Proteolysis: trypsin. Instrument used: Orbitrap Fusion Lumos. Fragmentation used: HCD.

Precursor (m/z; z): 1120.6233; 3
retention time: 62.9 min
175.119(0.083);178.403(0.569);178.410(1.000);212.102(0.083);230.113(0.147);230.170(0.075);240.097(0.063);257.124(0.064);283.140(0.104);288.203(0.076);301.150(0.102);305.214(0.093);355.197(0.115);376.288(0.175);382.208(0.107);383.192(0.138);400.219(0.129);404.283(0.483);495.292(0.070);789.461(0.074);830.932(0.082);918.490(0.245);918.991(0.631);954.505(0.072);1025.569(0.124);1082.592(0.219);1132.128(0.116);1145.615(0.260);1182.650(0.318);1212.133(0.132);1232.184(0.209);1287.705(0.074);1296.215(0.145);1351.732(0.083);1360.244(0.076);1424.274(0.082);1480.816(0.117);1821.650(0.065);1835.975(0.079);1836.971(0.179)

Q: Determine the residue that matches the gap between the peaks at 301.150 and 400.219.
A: Observed 99.069, residue mass 99.068, matched to valine (V).

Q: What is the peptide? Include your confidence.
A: QTAVLQQQVTVNTEELK[TMTpro]GTEVQLTELR - fairly high

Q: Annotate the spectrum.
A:
* 175.12 = y1
* 212.10 = b2-H2O
* 230.11 = b2
* 257.12 = int. QQ
* 283.14 = b3-H2O
* 288.20 = y2
* 301.15 = b3
* 305.21 = cleaved tag
* 382.21 = b4-H2O
* 383.19 = b4-NH3
* 400.22 = b4
* 495.29 = b5-H2O
* 789.46 = y11++
* 1025.57 = y15++
* 1082.59 = y16++
* 1132.13 = y17++
* 1145.62 = y10
* 1182.65 = y18++
* 1232.18 = y19++
* 1287.71 = y20-NH3++
* 1296.22 = y20++
* 1351.73 = y21-NH3++
* 1360.24 = y21++
* 1424.27 = y22++
* 1480.82 = y23++

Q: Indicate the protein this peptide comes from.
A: Keratin, type I cytoskeletal 20 (KRT20, P35900), residues 264 to 290.

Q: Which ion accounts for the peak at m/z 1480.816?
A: m/z 1480.816 is due to y23++, that is, the last 23 residues (LQQQVTVNTEELKGTEVQLTELR), charge 2+.

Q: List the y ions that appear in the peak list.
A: y1, y2, y10, y11, y15, y16, y17, y18, y19, y20, y21, y22 and y23.

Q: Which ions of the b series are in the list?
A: b2, b3 and b4.